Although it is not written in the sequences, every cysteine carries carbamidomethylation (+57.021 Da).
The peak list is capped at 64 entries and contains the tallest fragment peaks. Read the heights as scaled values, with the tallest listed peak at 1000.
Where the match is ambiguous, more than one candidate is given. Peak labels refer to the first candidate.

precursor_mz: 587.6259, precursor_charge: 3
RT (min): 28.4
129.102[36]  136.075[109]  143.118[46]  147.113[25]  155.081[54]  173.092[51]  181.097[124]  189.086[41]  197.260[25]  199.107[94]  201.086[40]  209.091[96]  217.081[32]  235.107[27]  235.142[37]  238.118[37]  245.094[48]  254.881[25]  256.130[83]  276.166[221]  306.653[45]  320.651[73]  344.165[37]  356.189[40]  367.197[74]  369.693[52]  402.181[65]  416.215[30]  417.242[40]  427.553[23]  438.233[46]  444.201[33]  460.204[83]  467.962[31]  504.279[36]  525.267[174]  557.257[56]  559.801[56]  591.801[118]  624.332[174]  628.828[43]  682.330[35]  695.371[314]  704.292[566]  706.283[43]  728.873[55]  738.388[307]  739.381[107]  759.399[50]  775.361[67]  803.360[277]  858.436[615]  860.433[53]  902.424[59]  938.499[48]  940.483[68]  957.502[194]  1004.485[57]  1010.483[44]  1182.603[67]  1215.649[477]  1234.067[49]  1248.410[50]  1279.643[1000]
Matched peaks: 147.113 [y1], 367.197 [y3], 438.233 [y4], 525.267 [y5], 624.332 [y6], 695.371 [y7], 858.436 [y8], 957.502 [y9], 217.081 [b2], 173.092 [b3^2+], 460.204 [b4], 557.257 [b5], 704.292 [b6], 803.360 [b7], 402.181 [b7^2+], 902.424 [b8], 129.102 [y1-H2O], 940.483 [y9-NH3], 189.086 [a2], 775.361 [a7], 235.107 [YA internal], 245.094 [PM[Oxidation] internal], 344.165 [PM[Oxidation]V internal], 136.075 [imm(Y)]
Suggested sequence: SEKDPM[Oxidation]VVYAVSAGYK with an M+1 precursor
Confidence: highly likely
PTMs: oxidation on M6
Formula: C78H122N18O26S
Intensity explained: 45%
Residues the ladder does not order: S1-E2, G14-Y15

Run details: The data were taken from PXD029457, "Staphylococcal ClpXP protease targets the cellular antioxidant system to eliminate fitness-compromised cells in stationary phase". The analysed material came from Staphylococcus aureus. The proteins underwent trypsin digestion. The spectra were recorded on Orbitrap Fusion Lumos.